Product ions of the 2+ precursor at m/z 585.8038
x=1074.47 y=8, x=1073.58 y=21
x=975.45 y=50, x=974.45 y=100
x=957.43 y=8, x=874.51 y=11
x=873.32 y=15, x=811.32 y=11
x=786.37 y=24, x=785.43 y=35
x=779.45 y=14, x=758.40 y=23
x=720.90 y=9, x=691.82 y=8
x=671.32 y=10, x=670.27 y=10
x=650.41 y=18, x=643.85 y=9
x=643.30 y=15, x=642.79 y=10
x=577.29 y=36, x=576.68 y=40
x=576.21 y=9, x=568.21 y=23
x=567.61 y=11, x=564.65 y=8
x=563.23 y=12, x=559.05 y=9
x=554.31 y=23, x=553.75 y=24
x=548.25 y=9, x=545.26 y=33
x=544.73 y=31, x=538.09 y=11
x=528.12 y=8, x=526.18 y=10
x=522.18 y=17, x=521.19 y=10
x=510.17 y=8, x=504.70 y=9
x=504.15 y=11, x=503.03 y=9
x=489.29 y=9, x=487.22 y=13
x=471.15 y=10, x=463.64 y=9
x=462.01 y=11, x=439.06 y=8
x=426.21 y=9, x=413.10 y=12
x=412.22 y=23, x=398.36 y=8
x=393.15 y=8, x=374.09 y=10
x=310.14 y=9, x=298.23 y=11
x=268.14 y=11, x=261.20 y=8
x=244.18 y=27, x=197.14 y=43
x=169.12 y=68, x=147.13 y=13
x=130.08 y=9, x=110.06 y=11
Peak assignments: 130.08 (y1-NH3), 147.13 (y1), 169.12 (a2), 197.14 (b2), 244.18 (y2), 298.23 (b3), 412.22 (y4), 576.68 (parent-H2O 2+), 670.27 (b7-H2O), 671.32 (y7), 758.40 (y8), 873.32 (y9), 957.43 (y10-NH3), 974.45 (y10), 975.45 (y10 13C), 1073.58 (y11), 1074.47 (y11 13C)
Sequence: PVTDSTSAPAPK (prob. 99%)
Mods: none; Molecular formula: C50H83N13O19; Theoretical neutral mass: 1169.5928 Da; Precursor error: +0.2 ppm; Matched intensity: 43%; Bonds covered: 8 of 11; Source protein: Intersectin-1 (ITSN1, Q15811); Residues: 815-826; Precursor neutral mass: 1169.593 Da; Order not fixed by the main ion series: T6-A8, P9-A10

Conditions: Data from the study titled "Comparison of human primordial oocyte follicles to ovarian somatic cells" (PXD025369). Origin (species): Homo sapiens. Sample details: clinical group: ovarian surgery patients. The sample was digested using trypsin. The instrument in this experiment was Orbitrap Eclipse; ions were fragmented by HCD. The fragment scans are low resolution (about ±0.5 m/z).